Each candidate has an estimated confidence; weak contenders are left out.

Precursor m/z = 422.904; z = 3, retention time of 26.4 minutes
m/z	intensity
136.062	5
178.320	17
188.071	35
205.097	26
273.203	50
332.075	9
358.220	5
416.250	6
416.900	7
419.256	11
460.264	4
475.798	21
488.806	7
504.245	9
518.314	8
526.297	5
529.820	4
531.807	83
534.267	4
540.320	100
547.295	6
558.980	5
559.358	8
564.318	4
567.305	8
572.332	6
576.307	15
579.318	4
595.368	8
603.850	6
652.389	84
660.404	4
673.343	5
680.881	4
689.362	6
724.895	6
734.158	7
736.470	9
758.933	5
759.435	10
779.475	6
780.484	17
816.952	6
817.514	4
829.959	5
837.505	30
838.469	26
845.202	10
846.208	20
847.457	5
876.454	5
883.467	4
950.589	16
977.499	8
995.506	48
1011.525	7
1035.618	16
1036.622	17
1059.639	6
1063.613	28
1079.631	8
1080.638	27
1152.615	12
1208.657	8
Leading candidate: VRQPPGKGLEW [almost certain]
Modified residues: none | Formula: C58H91N17O15 | Theoretical neutral mass: 1265.6881 Da | Matched intensity: 59% | Precursor neutral mass: 1265.690 Da
Annotated peaks:
y1	205.097
c2	273.203
precursor-H2O^3	416.900
c8^2	419.256
c9^2	475.798
y4	504.245
b10^2	531.807
c10^2	540.320
z10^2	576.307
c5	595.368
c6	652.389
z6	673.343
y6	689.362
c7-H	779.475
c7	780.484
c8	837.505
y8	883.467
c9	950.589
z9	995.506
y9	1011.525
c10	1079.631
z10+H	1152.615

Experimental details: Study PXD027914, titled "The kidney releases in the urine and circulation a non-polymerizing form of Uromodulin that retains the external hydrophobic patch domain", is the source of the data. The sample originates from Homo sapiens. Sample details: method: Orbitrap Fusion Lumos, chymotrypsin digest, EThcD. The peptides result from digestion with chymotrypsin. The experiment used EThcD for fragmentation.